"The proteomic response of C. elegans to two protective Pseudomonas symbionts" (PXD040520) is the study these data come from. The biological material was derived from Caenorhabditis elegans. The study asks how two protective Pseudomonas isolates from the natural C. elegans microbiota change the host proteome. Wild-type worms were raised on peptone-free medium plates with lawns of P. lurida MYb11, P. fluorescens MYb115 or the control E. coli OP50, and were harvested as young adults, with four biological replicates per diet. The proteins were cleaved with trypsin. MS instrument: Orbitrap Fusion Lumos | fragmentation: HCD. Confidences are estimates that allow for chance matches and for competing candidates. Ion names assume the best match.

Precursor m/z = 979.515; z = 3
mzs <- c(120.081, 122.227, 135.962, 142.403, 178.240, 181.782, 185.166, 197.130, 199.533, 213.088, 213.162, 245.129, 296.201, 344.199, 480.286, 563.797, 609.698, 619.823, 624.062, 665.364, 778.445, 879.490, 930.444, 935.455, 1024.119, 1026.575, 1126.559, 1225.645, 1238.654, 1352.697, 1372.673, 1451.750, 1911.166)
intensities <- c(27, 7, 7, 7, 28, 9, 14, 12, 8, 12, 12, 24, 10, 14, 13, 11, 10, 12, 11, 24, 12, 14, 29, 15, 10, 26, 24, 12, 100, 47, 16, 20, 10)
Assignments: 120.08 [imm. F], 185.17 [a2+], 197.13 [internal PV], 213.09 [internal PD], 213.16 [b2+], 480.29 [y4+], 619.82 [y11++], 665.36 [y6+], 778.45 [y7+], 879.49 [y8+], 930.44 [b9+], 1026.58 [y9+], 1126.56 [b11+], 1225.65 [b12+], 1238.65 [y11+], 1352.70 [y12+], 1372.67 [b13+], 1451.75 [y13+]
What it could be:
1. LVESATAEEPVVFIVNPDFTLGQFSVK, almost certain, 99%
Modifications: none
Elemental formula: C136H210N30O42
Theoretical neutral mass: 2935.5219 Da
Cleavages seen: 13 of 26
Protein match: V-type proton ATPase subunit S1 (vha-19, Q9TYW1)
Location: 36-62
Residues the ladder does not order: L1-V2, E3-E9, P10-V11, P17-D18, G22-Q23, F24-K27